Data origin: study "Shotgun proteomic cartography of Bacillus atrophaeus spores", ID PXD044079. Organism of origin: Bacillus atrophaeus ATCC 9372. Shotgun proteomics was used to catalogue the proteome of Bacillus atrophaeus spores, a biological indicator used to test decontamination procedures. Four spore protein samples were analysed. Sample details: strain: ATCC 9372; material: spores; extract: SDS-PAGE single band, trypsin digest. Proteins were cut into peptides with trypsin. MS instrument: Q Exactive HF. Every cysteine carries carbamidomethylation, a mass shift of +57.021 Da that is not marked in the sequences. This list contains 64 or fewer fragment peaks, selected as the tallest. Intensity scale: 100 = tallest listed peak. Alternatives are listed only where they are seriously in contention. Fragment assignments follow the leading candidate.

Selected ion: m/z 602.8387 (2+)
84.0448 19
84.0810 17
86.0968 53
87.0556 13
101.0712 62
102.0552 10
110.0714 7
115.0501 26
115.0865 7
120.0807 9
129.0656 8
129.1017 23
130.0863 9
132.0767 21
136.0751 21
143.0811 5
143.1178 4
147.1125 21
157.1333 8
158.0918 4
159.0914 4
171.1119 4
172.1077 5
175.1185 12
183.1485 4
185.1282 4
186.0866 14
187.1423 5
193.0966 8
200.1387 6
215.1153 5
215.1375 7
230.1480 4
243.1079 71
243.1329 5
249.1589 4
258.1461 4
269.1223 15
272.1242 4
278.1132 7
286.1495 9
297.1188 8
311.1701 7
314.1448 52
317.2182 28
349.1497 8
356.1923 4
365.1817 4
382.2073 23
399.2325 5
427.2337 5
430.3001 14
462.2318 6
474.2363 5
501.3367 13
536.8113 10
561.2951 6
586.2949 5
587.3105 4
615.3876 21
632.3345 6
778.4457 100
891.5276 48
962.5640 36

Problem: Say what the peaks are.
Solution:
147.11  y1 +K
317.22  y3 +GL
430.30  y4 +L
501.34  y5 +A
615.39  y6 +N
778.45  y7 +Y
891.53  y8 +I
962.56  y9 +A
115.05  b2 +GG
243.11  b3 +Q
314.14  b4 +A
427.23  b5 +I
129.10  y1-H2O
130.09  y1-NH3
297.12  b4-NH3
87.06  a2
215.12  a3
286.15  a4
399.23  a5
143.12  int LG-CO
157.13  int AI-CO
158.09  int GQ-CO
171.11  int LG
185.13  int AI
186.09  int GQ
278.11  int YN
349.15  int YNA
356.19  int NALG
462.23  int AIYN
84.04  immonium Q-NH3
84.08  immonium K-NH3
86.10  immonium L/I
101.07  immonium Q
136.08  immonium Y

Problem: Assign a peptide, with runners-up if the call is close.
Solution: GGQAIYNALGLK - 0.99